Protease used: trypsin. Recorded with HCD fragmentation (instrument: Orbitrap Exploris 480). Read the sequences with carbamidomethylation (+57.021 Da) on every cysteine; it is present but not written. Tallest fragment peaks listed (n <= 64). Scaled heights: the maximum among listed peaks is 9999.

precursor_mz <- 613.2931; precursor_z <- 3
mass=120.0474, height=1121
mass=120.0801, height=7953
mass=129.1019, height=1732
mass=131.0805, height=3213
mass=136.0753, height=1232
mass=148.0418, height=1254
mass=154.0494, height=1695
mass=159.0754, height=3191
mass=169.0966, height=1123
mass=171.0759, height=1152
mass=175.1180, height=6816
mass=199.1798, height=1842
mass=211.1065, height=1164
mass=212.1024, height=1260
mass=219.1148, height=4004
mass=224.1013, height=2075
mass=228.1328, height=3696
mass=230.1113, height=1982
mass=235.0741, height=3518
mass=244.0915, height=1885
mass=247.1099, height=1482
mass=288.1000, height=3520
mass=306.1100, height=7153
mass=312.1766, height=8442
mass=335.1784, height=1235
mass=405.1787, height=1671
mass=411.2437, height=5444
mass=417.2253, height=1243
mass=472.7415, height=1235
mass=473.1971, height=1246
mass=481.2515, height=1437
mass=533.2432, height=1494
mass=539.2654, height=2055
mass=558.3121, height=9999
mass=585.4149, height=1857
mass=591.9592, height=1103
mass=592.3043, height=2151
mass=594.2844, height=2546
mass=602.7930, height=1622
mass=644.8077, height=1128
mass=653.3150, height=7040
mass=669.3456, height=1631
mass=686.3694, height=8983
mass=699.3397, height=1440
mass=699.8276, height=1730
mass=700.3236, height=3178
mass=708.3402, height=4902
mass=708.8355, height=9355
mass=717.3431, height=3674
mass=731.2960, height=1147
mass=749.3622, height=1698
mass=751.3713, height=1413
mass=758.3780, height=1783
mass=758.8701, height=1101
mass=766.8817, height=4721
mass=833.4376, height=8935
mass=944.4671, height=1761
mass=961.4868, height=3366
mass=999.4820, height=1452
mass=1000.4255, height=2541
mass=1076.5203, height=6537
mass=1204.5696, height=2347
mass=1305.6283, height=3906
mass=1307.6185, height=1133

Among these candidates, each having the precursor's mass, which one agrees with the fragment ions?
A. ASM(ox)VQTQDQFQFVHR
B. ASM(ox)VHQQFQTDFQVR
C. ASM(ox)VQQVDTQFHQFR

It's A: ASM(ox)VQTQDQFQFVHR.

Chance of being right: 0.99
Peaks accounted for: 558.3121 [y4]; 708.8355 [y11-NH3 2+]; 686.3694 [y5]; 833.4376 [y6]; 312.1766 [y2]; 120.0801 [imm(F)]; 306.1100 [b3]; 653.3150 [y10 2+]; 175.1180 [y1]; 1076.5203 [y8]; 411.2437 [y3]; 708.3402 [y11-H2O 2+]; 766.8817 [y12 2+]; 219.1148 [int(M(ox)V-CO)]; 1305.6283 [y10]; 228.1328 [int(VQ)]; 717.3431 [y11 2+]; 288.1000 [b3-H2O]; 235.0741 [int(SM(ox))]; 961.4868 [y7]; 131.0805 [a2]; 159.0754 [b2]; 594.2844 [y9-NH3 2+]; 1204.5696 [y9]; 230.1113 [int(QT)]; 244.0915 [int(QD)]; 944.4671 [y7-NH3]; 405.1787 [b4]; 669.3456 [y5-NH3]; 602.7930 [y9 2+]; 247.1099 [int(M(ox)V)]; 481.2515 [y7 2+]; 212.1024 [int(QT-H2O)]; 473.1971 [int(QTQD)]; 417.2253 [y6 2+]; 335.1784 [y5-NH3 2+]; 472.7415 [y7-NH3 2+]; 644.8077 [y10-NH3 2+]; 591.9592 [parent-CH4SO 3+]